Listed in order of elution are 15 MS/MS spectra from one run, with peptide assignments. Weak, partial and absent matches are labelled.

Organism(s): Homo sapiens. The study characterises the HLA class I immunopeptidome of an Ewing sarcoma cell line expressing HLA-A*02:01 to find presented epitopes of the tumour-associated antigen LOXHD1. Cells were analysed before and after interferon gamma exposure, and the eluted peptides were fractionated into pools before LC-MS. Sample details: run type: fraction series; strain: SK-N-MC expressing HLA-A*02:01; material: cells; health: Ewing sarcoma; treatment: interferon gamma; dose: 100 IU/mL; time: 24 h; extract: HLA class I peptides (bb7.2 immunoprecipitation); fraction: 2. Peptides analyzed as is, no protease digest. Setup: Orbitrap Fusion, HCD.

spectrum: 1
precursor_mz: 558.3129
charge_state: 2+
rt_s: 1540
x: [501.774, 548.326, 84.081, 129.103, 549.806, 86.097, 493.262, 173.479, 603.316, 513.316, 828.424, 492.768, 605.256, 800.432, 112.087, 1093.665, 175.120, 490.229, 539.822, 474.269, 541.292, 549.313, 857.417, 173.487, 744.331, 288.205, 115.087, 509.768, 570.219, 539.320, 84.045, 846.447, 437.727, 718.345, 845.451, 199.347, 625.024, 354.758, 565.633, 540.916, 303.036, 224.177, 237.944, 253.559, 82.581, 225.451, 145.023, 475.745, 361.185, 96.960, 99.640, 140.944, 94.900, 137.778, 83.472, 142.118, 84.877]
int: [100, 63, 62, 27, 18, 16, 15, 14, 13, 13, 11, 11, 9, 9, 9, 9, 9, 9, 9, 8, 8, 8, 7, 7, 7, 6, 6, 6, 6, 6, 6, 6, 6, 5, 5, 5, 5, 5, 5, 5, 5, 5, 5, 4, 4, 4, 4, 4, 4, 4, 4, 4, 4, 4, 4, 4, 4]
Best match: unassigned

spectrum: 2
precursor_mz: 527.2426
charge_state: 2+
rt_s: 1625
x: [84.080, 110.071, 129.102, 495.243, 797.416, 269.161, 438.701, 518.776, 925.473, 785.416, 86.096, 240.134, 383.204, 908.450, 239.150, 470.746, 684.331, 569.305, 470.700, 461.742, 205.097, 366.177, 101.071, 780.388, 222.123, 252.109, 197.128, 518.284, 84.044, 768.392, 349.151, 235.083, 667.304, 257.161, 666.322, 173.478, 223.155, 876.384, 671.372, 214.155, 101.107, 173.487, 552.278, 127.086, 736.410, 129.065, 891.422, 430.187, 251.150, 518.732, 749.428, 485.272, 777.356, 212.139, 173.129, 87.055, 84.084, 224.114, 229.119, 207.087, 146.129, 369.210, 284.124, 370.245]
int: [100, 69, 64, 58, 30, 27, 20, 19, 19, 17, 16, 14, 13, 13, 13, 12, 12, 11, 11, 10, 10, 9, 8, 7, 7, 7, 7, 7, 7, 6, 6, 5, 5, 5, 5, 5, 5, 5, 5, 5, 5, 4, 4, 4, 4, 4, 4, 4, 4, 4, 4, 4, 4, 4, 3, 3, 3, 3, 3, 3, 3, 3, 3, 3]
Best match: not identified
Several fragments fit a peptide of similar m/z: KQIDSVNHI, charge 2, m/z 527.29; its peaks: b2 257.16, y2 269.16, b3 370.25, y3 383.20, b4 485.27, y5 569.31, b6 671.37, y6 684.33, b7 785.42, y7 797.42, y8 925.47

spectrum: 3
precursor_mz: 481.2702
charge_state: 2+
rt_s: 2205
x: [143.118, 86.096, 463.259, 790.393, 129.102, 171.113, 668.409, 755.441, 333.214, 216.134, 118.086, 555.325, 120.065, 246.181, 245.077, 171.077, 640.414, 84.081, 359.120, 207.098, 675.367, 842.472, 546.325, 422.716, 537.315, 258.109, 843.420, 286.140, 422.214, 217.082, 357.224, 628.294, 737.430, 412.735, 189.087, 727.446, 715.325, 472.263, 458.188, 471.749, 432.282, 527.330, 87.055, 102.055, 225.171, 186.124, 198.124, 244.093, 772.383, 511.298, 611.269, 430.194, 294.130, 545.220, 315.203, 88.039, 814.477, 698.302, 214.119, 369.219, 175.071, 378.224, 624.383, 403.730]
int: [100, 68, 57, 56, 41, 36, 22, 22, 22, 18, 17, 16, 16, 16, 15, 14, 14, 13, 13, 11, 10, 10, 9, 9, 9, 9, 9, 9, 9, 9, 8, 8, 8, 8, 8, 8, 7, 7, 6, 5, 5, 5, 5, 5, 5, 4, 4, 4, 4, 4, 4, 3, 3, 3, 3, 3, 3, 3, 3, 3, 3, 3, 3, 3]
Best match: RLSPTLSST (90%)
Precursor error: +1.9 ppm | Matched intensity: 32% | Protein's organism: Homo sapiens
Fragment assignments:
* 120.07 = y1
* 207.10 = y2
* 294.13 = y3
* 357.22 = b3
* 555.33 = b5
* 668.41 = b6
* 755.44 = b7
* 378.22 = b7++
* 842.47 = b8
* 102.06 = y1-H2O
* 189.09 = y2-H2O
* 537.32 = b5-H2O
* 737.43 = b7-H2O
* 369.22 = b7-H2O++
* 412.74 = b8-H2O++
* 527.33 = a5
* 640.41 = a6
* 727.45 = a7
* 814.48 = a8
* 472.26 = parent-H2O++
* 286.14 = int(SPT)
* 86.10 = Imm-L/I

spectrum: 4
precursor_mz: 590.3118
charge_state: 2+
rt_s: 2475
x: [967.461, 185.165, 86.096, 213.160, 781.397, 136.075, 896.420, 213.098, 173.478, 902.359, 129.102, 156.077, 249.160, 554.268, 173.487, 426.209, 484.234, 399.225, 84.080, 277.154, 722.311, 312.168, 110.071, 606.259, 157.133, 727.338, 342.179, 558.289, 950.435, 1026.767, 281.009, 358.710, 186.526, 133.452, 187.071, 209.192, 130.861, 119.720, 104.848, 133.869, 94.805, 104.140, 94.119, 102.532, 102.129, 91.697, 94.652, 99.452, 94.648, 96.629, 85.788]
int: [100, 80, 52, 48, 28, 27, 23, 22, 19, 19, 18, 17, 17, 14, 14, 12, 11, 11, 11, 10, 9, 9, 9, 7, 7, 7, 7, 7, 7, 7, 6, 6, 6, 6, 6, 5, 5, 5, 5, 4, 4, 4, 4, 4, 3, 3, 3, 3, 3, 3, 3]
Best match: VIADGGIQNVGH (99%)
Precursor error: +3.9 ppm | Matched intensity: 63% | Protein's organism: Homo sapiens
Fragment assignments:
* 156.08 = y1
* 213.10 = y2
* 312.17 = y3
* 426.21 = y4
* 554.27 = y5
* 781.40 = y8
* 896.42 = y9
* 967.46 = y10
* 484.23 = y10++
* 213.16 = b2
* 399.23 = b4
* 950.44 = y10-NH3
* 185.17 = a2
* 187.07 = int(AD)
* 342.18 = int(QNV)
* 86.10 = Imm-L/I
* 110.07 = Imm-H

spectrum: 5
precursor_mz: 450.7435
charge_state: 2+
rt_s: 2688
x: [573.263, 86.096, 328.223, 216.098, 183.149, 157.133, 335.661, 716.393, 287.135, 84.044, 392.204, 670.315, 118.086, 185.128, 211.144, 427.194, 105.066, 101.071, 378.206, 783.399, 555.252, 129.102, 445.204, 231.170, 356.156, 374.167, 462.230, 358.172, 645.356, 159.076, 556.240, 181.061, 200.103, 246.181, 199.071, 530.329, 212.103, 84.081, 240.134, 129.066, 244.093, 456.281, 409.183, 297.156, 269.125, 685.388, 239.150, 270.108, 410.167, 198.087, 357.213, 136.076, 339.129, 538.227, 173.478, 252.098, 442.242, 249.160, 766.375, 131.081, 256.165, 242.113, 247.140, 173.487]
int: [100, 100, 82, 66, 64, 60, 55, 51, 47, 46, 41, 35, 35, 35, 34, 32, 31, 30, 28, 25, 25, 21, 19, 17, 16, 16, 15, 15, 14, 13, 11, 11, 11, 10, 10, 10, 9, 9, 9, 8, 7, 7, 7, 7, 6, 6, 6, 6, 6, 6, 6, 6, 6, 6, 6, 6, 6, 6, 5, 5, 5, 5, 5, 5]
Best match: QSQTQPLV (90%)
Precursor error: +1.3 ppm | Matched intensity: 55% | Protein's organism: Homo sapiens
Fragment assignments:
* 118.09 = y1
* 231.17 = y2
* 328.22 = y3
* 456.28 = y4
* 685.39 = y6
* 216.10 = b2
* 445.20 = b4
* 573.26 = b5
* 670.32 = b6
* 783.40 = b7
* 198.09 = b2-H2O
* 199.07 = b2-NH3
* 427.19 = b4-H2O
* 555.25 = b5-H2O
* 556.24 = b5-NH3
* 766.38 = b7-NH3
* 101.07 = a1
* 183.15 = int(PL-CO)
* 211.14 = int(PL)
* 358.17 = int(QTQ)
* 84.04 = Imm-Q-NH3
* 86.10 = Imm-L/I
Another precursor seems to contribute: ALADGVQKV, charge 2, m/z 450.76; its peaks: b2 185.13, y2 246.18, b3 256.17, y5 530.33, y6 645.36, y7 716.39

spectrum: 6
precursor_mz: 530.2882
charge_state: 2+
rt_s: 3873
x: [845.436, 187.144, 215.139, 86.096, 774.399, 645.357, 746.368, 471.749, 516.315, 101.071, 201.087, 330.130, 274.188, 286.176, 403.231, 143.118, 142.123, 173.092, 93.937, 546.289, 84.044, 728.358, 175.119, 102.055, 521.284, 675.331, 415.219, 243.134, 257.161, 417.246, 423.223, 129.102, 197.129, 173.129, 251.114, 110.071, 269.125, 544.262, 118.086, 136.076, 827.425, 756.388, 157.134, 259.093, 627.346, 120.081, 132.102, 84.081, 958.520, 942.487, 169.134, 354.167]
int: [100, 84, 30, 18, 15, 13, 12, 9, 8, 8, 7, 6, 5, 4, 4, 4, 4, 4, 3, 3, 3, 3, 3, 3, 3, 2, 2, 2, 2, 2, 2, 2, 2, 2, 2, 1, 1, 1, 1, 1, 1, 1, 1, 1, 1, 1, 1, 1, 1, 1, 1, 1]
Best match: no reliable match

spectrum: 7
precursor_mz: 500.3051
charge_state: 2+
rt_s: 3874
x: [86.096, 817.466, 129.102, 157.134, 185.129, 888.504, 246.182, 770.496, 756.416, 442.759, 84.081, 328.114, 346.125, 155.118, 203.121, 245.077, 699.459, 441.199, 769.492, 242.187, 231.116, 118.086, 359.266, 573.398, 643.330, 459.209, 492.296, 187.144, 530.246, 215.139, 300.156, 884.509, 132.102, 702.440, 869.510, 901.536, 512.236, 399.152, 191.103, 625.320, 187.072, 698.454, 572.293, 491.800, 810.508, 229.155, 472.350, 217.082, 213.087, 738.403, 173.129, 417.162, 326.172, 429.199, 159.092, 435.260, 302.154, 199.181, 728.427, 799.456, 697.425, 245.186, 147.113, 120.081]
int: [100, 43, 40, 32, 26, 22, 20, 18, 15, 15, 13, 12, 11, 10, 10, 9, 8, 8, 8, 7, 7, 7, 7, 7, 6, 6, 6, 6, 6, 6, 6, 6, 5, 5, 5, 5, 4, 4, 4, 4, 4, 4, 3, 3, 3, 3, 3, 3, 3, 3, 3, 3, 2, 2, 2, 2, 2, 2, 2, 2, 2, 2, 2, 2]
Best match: not identified
Several fragments fit a peptide of similar m/z: LADETLLKV, charge 2, m/z 501.30; its peaks: y1 118.09, b2 185.13, y2 246.18, b3 300.16, y3 359.27, b4 429.20, y4 472.35, b5 530.25, y5 573.40, b6 643.33, y6 702.44, b7 756.42, y7 817.47, b8 884.51, y8 888.50

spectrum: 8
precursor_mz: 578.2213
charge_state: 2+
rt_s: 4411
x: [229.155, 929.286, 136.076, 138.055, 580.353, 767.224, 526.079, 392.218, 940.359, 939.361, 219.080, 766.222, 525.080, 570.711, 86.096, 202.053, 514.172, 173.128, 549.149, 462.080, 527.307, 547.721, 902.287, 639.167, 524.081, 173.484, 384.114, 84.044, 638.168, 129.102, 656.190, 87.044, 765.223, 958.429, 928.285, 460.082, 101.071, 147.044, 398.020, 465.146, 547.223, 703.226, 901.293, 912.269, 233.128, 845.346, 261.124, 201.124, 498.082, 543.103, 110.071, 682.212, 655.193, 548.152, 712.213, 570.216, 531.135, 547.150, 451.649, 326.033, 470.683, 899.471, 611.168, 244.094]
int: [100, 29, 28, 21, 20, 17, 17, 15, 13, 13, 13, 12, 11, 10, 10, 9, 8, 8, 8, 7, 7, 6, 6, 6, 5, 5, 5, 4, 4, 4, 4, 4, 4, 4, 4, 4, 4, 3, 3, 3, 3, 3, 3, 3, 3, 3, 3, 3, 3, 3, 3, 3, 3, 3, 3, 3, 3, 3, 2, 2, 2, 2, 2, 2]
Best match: unassigned

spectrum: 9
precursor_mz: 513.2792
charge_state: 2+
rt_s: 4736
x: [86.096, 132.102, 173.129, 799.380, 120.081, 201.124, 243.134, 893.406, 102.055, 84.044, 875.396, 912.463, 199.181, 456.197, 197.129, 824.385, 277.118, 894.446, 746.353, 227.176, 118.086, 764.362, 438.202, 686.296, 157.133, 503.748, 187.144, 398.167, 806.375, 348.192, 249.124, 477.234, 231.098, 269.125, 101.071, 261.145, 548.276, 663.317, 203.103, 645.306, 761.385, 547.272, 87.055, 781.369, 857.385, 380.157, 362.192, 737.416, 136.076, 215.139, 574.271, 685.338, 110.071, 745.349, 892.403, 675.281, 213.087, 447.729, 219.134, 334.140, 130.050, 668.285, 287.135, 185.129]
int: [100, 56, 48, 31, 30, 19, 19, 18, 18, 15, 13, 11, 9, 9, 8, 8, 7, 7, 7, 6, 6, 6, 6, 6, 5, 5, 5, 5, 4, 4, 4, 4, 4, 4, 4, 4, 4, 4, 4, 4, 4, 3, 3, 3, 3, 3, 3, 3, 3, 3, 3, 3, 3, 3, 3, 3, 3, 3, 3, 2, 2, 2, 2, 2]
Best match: none found
Several fragments fit a peptide of similar m/z: SIFEGGATEL, charge 2, m/z 512.25; its peaks: y1 132.10, b2 201.12, y2 261.15, b3 348.19, y3 362.19, b4 477.23, y6 547.27, b9 892.40

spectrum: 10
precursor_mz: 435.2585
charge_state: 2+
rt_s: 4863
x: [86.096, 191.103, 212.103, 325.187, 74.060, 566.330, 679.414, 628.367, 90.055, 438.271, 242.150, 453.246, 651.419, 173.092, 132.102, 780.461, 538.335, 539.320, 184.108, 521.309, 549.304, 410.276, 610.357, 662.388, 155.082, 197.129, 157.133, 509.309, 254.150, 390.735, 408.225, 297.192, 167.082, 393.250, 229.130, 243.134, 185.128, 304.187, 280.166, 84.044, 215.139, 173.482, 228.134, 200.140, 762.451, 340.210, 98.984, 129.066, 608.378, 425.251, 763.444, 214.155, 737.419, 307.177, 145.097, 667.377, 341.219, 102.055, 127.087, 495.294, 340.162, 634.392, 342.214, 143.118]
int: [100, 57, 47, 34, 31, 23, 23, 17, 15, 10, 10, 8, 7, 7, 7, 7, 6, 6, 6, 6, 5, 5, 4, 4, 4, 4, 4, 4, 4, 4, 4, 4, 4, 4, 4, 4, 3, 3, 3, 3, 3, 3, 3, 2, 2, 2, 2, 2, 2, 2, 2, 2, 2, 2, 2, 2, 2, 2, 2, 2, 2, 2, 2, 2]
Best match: AGIPNLITA (98%)
Precursor error: +0.7 ppm | Matched intensity: 82% | Protein's organism: Homo sapiens
Fragment assignments:
* 90.06 = y1
* 191.10 = y2
* 304.19 = y3
* 628.37 = y6
* 129.07 = b2
* 242.15 = b3
* 453.25 = b5
* 566.33 = b6
* 679.41 = b7
* 780.46 = b8
* 173.09 = y2-H2O
* 610.36 = y6-H2O
* 549.30 = b6-NH3
* 662.39 = b7-NH3
* 762.45 = b8-H2O
* 214.16 = a3
* 425.25 = a5
* 538.34 = a6
* 651.42 = a7
* 184.11 = int(PN-CO)
* 197.13 = int(IT-H2O)
* 200.14 = int(NL-CO)
* 212.10 = int(PN)
* 215.14 = int(IT)
* 228.13 = int(NL)
* 325.19 = int(IPN)
* 341.22 = int(NLI)
* 438.27 = int(IPNL)
* 539.32 = int(PNLIT)
* 74.06 = Imm-T
* 86.10 = Imm-L/I

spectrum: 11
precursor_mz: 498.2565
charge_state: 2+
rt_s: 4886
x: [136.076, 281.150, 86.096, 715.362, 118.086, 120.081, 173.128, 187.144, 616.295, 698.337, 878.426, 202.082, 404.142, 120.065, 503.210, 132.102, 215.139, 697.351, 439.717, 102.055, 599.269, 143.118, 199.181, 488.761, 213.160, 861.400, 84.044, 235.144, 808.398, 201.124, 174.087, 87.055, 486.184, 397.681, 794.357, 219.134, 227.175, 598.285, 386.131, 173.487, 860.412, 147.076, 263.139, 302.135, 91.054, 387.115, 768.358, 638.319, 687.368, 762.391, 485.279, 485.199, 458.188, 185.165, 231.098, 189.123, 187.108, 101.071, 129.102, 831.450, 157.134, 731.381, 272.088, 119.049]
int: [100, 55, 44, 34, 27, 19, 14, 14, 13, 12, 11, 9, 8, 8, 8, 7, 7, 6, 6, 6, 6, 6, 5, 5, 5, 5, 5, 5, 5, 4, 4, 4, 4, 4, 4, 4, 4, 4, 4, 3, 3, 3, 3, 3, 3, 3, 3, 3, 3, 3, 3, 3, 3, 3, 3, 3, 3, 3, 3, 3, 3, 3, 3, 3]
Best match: NSSDVLVYV (95%)
Precursor error: +1.3 ppm | Matched intensity: 68% | Protein's organism: Homo sapiens
Fragment assignments:
* 118.09 = y1
* 281.15 = y2
* 202.08 = b2
* 404.14 = b4
* 503.21 = b5
* 616.30 = b6
* 715.36 = b7
* 878.43 = b8
* 263.14 = y2-H2O
* 272.09 = b3-NH3
* 386.13 = b4-H2O
* 387.12 = b4-NH3
* 485.20 = b5-H2O
* 486.18 = b5-NH3
* 598.29 = b6-H2O
* 599.27 = b6-NH3
* 697.35 = b7-H2O
* 698.34 = b7-NH3
* 860.41 = b8-H2O
* 861.40 = b8-NH3
* 87.06 = a1
* 174.09 = a2
* 687.37 = a7
* 185.17 = int(VL-CO)
* 213.16 = int(VL)
* 302.14 = int(SDV)
* 86.10 = Imm-L/I
* 136.08 = Imm-Y

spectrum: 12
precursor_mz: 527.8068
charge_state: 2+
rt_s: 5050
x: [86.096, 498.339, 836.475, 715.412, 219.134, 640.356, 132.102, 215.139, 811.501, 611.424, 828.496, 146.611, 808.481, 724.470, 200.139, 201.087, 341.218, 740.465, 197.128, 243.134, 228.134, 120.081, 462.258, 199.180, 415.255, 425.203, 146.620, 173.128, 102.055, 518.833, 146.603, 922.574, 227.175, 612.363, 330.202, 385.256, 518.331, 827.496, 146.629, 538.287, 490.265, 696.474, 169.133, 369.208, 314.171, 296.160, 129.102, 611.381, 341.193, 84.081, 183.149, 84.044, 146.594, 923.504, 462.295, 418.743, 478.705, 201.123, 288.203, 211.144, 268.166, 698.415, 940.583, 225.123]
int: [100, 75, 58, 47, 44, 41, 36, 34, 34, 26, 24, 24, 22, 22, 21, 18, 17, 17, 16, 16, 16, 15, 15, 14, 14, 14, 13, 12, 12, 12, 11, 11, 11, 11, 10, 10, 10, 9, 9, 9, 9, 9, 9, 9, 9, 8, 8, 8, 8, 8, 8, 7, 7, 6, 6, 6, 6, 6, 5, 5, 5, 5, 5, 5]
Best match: SPRWLPVSL (85%)
Precursor error: +1.8 ppm | Matched intensity: 34% | Protein's organism: Homo sapiens
Fragment assignments:
* 132.10 = y1
* 219.13 = y2
* 415.26 = y4
* 341.19 = b3
* 640.36 = b5
* 369.21 = b6++
* 836.48 = b7
* 418.74 = b7++
* 923.50 = b8
* 462.26 = b8++
* 201.12 = y2-H2O
* 612.36 = a5
* 808.48 = a7
* 86.10 = Imm-L/I
Another precursor seems to contribute: NLLPKPFNL, charge 2, m/z 528.32; its peaks: b2 228.13, b3 341.22, y4 490.27, y6 715.41, y7 828.50

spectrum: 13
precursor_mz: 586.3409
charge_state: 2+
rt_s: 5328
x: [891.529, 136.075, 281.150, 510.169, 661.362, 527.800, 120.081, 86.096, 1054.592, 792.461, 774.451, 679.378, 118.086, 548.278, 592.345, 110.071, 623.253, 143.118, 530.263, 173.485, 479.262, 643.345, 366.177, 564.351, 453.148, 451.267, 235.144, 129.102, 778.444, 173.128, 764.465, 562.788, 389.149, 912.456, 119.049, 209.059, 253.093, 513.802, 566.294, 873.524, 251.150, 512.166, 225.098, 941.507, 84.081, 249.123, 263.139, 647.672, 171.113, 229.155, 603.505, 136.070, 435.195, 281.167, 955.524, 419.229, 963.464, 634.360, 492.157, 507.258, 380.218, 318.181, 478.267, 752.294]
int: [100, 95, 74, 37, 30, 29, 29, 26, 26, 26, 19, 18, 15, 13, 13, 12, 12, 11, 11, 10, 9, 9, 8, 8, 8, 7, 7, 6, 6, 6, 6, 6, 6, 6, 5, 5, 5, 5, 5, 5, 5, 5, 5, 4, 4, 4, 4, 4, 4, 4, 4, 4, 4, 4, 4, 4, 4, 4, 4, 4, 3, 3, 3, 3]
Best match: LLDHLSIVYV (98%)
Precursor error: +2.0 ppm | Matched intensity: 66% | Protein's organism: Homo sapiens
Fragment assignments:
* 118.09 = y1
* 281.15 = y2
* 380.22 = y3
* 479.26 = b4
* 592.35 = b5
* 679.38 = b6
* 792.46 = b7
* 891.53 = b8
* 1054.59 = b9
* 527.80 = b9++
* 263.14 = y2-H2O
* 661.36 = b6-H2O
* 774.45 = b7-H2O
* 873.52 = b8-H2O
* 451.27 = a4
* 564.35 = a5
* 764.47 = a7
* 225.10 = int(DH-CO)
* 251.15 = int(HL)
* 253.09 = int(DH)
* 366.18 = int(LDH)
* 86.10 = Imm-L/I
* 110.07 = Imm-H
* 136.08 = Imm-Y
Another precursor seems to contribute: GLFTEIGPM(ox)SC, charge 2, m/z 585.76; its peaks: b2 171.11, y2 209.06, b3 318.18, b4 419.23, y4 453.15, y5 510.17, y6 623.25, y7 752.29

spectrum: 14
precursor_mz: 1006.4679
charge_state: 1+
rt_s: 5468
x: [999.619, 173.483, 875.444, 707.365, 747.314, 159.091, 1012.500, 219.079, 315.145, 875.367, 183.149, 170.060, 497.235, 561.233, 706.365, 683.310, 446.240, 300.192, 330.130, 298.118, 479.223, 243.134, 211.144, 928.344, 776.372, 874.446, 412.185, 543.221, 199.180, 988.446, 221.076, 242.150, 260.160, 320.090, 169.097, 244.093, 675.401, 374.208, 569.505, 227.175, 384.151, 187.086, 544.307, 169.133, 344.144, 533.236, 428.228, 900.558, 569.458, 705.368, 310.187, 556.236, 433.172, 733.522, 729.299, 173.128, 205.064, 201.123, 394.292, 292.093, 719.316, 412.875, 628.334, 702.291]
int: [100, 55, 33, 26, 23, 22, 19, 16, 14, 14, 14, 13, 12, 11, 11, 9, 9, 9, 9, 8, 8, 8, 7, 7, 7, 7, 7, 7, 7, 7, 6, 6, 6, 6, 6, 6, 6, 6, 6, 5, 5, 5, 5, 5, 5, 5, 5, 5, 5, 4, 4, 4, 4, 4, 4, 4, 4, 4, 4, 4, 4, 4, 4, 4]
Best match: ELSQCWAGL (90%)
Precursor error: +1.6 ppm | Matched intensity: 20% | Protein's organism: Homo sapiens
Fragment assignments:
* 260.16 = y3
* 446.24 = y4
* 243.13 = b2
* 561.23 = b5
* 747.31 = b6
* 875.37 = b8
* 242.15 = y3-H2O
* 428.23 = y4-H2O
* 543.22 = b5-H2O
* 729.30 = b6-H2O
* 533.24 = a5
* 719.32 = a6
* 988.45 = parent-H2O
* 159.09 = Imm-W

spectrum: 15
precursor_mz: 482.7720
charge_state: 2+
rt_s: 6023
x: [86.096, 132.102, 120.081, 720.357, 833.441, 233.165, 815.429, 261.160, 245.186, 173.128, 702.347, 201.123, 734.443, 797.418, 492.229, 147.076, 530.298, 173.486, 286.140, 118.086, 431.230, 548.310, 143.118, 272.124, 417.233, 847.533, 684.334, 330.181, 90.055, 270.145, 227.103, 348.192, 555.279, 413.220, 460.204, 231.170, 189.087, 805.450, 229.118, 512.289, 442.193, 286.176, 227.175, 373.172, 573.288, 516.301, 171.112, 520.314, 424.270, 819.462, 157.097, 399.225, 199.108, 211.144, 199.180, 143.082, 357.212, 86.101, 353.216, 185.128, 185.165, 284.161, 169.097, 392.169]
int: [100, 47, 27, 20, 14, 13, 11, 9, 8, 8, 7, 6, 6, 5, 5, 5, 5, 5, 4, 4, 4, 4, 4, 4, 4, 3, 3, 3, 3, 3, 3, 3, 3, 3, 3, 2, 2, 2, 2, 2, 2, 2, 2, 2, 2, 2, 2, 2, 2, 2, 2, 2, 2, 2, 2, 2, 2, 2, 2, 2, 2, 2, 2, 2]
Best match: FLSTVGDLL (95%)
Precursor error: +1.8 ppm | Matched intensity: 77% | Protein's organism: Homo sapiens
Fragment assignments:
* 132.10 = y1
* 245.19 = y2
* 417.23 = y4
* 516.30 = y5
* 261.16 = b2
* 348.19 = b3
* 548.31 = b5
* 720.36 = b7
* 833.44 = b8
* 227.18 = y2-H2O
* 399.23 = y4-H2O
* 330.18 = b3-H2O
* 431.23 = b4-H2O
* 530.30 = b5-H2O
* 702.35 = b7-H2O
* 815.43 = b8-H2O
* 233.17 = a2
* 520.31 = a5
* 805.45 = a8
* 157.10 = int(VG)
* 173.13 = int(LS-CO)
* 189.09 = int(ST)
* 201.12 = int(LS)
* 229.12 = int(DL)
* 272.12 = int(VGD)
* 286.14 = int(GDL)
* 373.17 = int(TVGD)
* 86.10 = Imm-L/I
* 120.08 = Imm-F